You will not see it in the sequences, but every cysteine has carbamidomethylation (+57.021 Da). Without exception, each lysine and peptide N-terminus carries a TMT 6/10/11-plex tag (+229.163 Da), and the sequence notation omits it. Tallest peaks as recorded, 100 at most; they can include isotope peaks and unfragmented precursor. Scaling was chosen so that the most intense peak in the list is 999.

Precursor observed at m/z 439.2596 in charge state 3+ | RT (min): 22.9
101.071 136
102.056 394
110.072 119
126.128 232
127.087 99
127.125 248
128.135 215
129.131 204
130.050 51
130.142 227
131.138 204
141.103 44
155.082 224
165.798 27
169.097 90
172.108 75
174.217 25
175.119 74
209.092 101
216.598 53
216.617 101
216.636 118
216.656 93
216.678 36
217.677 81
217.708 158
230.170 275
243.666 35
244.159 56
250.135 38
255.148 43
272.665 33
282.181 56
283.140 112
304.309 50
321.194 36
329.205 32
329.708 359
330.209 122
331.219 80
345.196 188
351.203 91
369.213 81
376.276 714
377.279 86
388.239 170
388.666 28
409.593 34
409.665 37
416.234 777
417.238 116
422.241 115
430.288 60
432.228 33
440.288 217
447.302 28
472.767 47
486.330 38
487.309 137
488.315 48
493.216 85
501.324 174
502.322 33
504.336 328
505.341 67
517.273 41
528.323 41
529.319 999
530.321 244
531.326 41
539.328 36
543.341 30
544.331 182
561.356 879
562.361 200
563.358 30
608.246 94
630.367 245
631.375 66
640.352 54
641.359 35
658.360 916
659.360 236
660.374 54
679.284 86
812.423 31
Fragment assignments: 376.276: y1 +K; 504.336: y2 +Q; 561.356: y3 +G; 329.708: y4²⁺ +P; 345.196: b1 +D; 416.234: b2 +A; 529.319: b3 +L; 658.360: b4 +E; 487.309: y2-NH3; 244.159: y2-NH3²⁺; 544.331: y3-NH3; 272.665: y3-NH3²⁺; 321.194: y4-NH3²⁺; 640.352: b4-H2O; 388.239: a2; 501.324: a3; 630.367: a4; 127.087: internal PG-CO; 155.082: internal PG; 283.140: internal PGQ; 101.071: Q immonium; 102.056: E immonium; 230.170: tag ion; 126.128: tag reporter; 127.125: tag reporter; 128.135: tag reporter; 129.131: tag reporter; 130.142: tag reporter; 131.138: tag reporter; 330.209: y4²⁺ iso1; 377.279: y1 iso1; 417.238: b2 iso1; 488.315: y2-NH3 iso1; 502.322: a3 iso1; 505.341: y2 iso1; 530.321: b3 iso1; 531.326: b3 iso2; 562.361: y3 iso1; 631.375: a4 iso1; 641.359: b4-H2O iso1; 659.360: b4 iso1
Candidates, best first:
* DALEPGQK (prob. 99%)
Monoisotopic mass: 1314.7549 Da; Precursor mass error: +1.6 ppm; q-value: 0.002; Residues whose order the peaks leave open: none

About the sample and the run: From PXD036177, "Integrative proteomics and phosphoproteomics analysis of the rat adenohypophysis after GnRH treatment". organism=Rattus norvegicus. Conditions of this sample: material: adenohypophysis; multiplexed conditions: negative control and GnRH (gonadorelin) treated. Proteolytic enzyme: trypsin. Instrument: Q Exactive HF (fragmentation by HCD).